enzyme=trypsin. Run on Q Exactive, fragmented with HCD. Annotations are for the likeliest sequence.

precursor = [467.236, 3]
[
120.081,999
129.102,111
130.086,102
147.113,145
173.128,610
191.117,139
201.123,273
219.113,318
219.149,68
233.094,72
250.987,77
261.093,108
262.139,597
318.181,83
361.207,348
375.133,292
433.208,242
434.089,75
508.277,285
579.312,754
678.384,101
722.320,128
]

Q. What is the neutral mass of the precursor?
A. Using (m/z − 1.00728) × 3, the mass is 1398.686 Da.

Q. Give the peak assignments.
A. imm F = 120.081; y1-18 = 129.102; y1-17 = 130.086; y1 = 147.113; a2 = 173.128; int AF-28 = 191.117; b2 = 201.123; int AF = 219.113; y2 = 262.139; int FVA = 318.181; y3 = 361.207; int MEN = 375.133; int AFVD = 433.208; y4 = 508.277; y5 = 579.312; y6 = 678.384; b6 = 722.320

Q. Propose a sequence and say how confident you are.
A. TVMENFVAFVDK
Confidence: firm

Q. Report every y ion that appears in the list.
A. y1, y2, y3, y4, y5 and y6.

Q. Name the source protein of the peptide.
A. Albumin (ALB, P02769, Bos taurus), residues 569 to 580.